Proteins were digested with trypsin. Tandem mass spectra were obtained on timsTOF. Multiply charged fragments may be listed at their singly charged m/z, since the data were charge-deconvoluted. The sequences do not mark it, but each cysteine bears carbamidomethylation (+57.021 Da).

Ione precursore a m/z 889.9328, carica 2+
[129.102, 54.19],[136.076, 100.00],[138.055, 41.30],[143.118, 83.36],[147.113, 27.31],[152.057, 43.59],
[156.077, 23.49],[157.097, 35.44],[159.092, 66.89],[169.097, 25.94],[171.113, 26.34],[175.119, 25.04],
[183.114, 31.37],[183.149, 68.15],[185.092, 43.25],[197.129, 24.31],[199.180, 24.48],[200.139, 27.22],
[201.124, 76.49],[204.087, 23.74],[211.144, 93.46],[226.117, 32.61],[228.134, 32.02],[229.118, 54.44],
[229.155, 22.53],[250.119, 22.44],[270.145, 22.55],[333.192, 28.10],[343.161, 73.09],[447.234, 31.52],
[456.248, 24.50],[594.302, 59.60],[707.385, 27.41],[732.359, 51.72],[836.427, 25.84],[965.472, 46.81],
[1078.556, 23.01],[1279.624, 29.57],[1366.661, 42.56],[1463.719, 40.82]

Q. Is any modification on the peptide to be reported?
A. No modifications to list.

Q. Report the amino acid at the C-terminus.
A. The residue is lysine (K).

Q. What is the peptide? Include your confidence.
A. EVSPSSNLEEIFNWK
P(correct): 0.99

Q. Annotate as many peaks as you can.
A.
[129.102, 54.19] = y1-H2O,[136.076, 100.00] = n/a,[138.055, 41.30] = n/a,[143.118, 83.36] = n/a,[147.113, 27.31] = y1,[152.057, 43.59] = n/a,
[156.077, 23.49] = n/a,[157.097, 35.44] = n/a,[159.092, 66.89] = W immonium,[169.097, 25.94] = n/a,[171.113, 26.34] = n/a,[175.119, 25.04] = n/a,
[183.114, 31.37] = n/a,[183.149, 68.15] = n/a,[185.092, 43.25] = n/a,[197.129, 24.31] = n/a,[199.180, 24.48] = n/a,[200.139, 27.22] = n/a,
[201.124, 76.49] = a2,[204.087, 23.74] = n/a,[211.144, 93.46] = n/a,[226.117, 32.61] = n/a,[228.134, 32.02] = n/a,[229.118, 54.44] = b2,
[229.155, 22.53] = n/a,[250.119, 22.44] = n/a,[270.145, 22.55] = n/a,[333.192, 28.10] = y2,[343.161, 73.09] = n/a,[447.234, 31.52] = y3,
[456.248, 24.50] = n/a,[594.302, 59.60] = y4,[707.385, 27.41] = y5,[732.359, 51.72] = y12++,[836.427, 25.84] = y6,[965.472, 46.81] = y7,
[1078.556, 23.01] = y8,[1279.624, 29.57] = y10,[1366.661, 42.56] = y11,[1463.719, 40.82] = y12

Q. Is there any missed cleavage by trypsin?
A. None were missed.

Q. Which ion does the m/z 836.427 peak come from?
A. What appears at m/z 836.427 is y6, namely the last 6 residues (EIFNWK), charge 1+.